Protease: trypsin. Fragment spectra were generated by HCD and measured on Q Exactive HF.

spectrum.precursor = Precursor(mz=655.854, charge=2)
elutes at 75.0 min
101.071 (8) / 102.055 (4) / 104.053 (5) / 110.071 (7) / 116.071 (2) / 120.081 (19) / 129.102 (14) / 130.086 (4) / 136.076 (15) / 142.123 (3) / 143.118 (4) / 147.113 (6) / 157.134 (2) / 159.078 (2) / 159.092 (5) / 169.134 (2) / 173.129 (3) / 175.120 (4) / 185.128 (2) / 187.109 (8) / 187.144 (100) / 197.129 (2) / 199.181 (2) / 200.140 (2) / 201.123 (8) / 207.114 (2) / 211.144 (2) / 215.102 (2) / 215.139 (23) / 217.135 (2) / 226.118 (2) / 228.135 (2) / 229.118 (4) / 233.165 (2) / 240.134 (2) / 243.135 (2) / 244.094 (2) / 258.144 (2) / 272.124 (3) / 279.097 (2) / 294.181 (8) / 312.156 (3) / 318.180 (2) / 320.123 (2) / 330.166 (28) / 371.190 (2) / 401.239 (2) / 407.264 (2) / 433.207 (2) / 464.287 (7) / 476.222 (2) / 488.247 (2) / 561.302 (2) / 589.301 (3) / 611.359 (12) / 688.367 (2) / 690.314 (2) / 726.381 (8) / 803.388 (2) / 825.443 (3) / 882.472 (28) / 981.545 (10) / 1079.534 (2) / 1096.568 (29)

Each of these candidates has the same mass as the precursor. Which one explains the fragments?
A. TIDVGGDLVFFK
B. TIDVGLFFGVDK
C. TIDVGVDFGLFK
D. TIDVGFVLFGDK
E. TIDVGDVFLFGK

Answer C: TIDVGVDFGLFK. A count of matched b and y ions gives 8 for A, 7 for B, 12 for C, 7 for D and 9 for E.

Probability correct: 99%
Assigned peaks:
187.144	a2
1096.568	y10
882.472	y8
330.166	b3
215.139	b2
120.081	Imm-F
129.102	y1-18
611.359	y5
981.545	y9
201.123	internal-ID-28
187.109	internal-DV-28
294.181	y2
726.381	y6
464.287	y4
147.113	y1
229.118	internal-ID
130.086	y1-17
825.443	y7
272.124	internal-DVG
312.156	b3-18
197.129	b2-18
407.264	y3
433.207	internal-DFGL
215.102	internal-DV
318.180	internal-FGL
320.123	internal-DFG
371.190	internal-DVGV
1079.534	y10-17